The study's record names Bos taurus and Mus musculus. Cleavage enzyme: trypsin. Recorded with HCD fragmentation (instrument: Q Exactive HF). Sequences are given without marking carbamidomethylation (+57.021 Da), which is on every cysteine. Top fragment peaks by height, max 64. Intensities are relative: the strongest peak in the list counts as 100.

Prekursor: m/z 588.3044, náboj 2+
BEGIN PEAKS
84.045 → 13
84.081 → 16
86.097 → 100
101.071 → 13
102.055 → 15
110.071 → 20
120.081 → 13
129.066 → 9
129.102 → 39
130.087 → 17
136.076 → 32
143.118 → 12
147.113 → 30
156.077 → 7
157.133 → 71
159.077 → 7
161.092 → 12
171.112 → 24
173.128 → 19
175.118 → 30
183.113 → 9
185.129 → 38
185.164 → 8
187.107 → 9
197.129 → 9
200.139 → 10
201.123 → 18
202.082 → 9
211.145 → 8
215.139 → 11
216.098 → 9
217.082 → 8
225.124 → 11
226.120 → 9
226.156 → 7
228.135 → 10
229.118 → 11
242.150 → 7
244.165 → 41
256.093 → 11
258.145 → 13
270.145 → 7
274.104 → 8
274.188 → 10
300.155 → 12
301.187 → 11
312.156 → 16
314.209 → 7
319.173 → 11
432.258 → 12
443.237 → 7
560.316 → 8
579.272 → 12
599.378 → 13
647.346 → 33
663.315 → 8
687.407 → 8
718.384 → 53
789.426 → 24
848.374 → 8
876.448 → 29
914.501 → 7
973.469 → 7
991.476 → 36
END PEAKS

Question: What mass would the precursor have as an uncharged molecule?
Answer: 1174.594 Da, which is the difference m/z − 1.00728 multiplied by 2.

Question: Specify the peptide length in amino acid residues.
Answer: Length: 12 residues.

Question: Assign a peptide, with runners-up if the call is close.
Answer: ALDSAASQLSGR
Confidence: confident

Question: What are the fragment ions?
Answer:
| m/z | ion |
|---|---|
| 84.045 | imm Q-NH3 |
| 86.097 | imm L/I |
| 101.071 | imm Q |
| 157.133 | a2 |
| 159.077 | internal SA |
| 173.128 | internal LS-CO |
| 175.118 | y1 |
| 183.113 | internal LS-H2O |
| 185.129 | b2 |
| 201.123 | internal LS |
| 216.098 | internal SQ |
| 229.118 | internal LD |
| 242.150 | internal QL |
| 256.093 | internal DSA-H2O |
| 258.145 | internal LSG |
| 274.104 | internal DSA |
| 300.155 | b3 |
| 319.173 | y3 |
| 432.258 | y4 |
| 560.316 | y5 |
| 647.346 | y6 |
| 718.384 | y7 |
| 789.426 | y8 |
| 876.448 | y9 |
| 973.469 | y10-H2O |
| 991.476 | y10 |

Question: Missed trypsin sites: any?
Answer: The peptide contains none.

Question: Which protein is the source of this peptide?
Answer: Receptor expression-enhancing protein 6 (Reep6, Q9JM62, Mus musculus), residues 150 to 161.

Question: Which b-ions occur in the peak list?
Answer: b2 and b3.